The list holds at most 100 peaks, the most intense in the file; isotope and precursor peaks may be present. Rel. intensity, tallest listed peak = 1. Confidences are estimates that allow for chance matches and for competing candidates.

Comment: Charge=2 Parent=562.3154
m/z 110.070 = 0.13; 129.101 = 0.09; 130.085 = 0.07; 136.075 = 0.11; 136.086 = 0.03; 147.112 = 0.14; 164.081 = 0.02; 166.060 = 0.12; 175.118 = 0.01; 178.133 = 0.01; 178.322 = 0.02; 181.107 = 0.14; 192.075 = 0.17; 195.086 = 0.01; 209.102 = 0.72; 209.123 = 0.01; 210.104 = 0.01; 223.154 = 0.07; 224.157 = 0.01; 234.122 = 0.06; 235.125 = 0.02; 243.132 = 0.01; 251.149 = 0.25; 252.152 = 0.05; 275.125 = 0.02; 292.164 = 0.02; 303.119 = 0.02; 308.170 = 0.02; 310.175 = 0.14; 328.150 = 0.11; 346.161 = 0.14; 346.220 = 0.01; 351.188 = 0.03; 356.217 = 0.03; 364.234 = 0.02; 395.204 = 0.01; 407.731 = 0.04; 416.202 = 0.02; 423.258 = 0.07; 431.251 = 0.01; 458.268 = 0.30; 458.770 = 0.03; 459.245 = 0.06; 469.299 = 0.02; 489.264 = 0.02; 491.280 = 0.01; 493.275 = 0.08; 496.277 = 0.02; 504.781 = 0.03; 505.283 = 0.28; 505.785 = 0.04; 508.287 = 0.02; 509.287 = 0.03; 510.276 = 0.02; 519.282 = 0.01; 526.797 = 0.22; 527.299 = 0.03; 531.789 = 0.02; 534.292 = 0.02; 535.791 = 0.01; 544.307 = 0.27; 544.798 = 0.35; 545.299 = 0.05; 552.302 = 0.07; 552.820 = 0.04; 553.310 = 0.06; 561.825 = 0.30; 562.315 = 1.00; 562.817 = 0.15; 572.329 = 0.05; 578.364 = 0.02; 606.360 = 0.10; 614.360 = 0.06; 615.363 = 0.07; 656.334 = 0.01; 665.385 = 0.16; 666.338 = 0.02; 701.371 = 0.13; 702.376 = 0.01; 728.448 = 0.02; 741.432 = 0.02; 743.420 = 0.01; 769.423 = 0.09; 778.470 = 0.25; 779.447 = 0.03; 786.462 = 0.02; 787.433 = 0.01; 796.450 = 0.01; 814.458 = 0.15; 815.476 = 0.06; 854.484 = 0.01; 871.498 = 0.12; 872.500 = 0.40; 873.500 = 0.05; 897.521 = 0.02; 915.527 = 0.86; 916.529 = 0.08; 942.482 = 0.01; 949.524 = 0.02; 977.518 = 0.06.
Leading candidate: AHHLIELYK
How sure: 99%
Mods: none; Calculated mass: 1122.6186 Da; Mass error: -2.1 ppm; Share of listed intensity explained: 62%; Cleavages seen: 8 of 8; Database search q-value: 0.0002; Precursor neutral mass: 1122.616 Da
Explained peaks: y1 147.11; y2 310.18; y3 423.26; y4 552.30; y5 665.39; y6 778.47; y7 915.53; y7++ 458.27; y8++ 526.80; b2 209.10; b3 346.16; b4 459.25; b5 572.33; b6 701.37; b6++ 351.19; b7 814.46; b7++ 407.73; b8 977.52; b8++ 489.26; y1-H2O 129.10; y1-NH3 130.09; y2-H2O 292.16; y4-H2O 534.29; y7-H2O 897.52; b3-H2O 328.15; b7-H2O 796.45; a2 181.11; a4 431.25; a7 786.46; a8 949.52; p++ 562.32; int(IE) 243.13; int(HH) 275.13; int(LIE) 356.22; int(HLI) 364.23; int(LIEL) 469.30; int(HLIE) 493.28; int(IELY) 519.28; H immonium 110.07; Y immonium 136.08; b2 isotope 210.10; y7++ isotope 458.77; y8++ isotope 527.30; p++ isotope 562.82; b6 isotope 702.38; y7 isotope 916.53
Probable second peptide in the scan: LHGSLPLQTR (2+), giving y1 175.12; b2 251.15; b3 308.17; b4 395.20; b5 508.29; y5 614.36; y8 871.50

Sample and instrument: Organisms in this study: Yarrowia lipolytica and Rhodotorula toruloides. Proteolysis: trypsin. MS2 fragmentation method: HCD.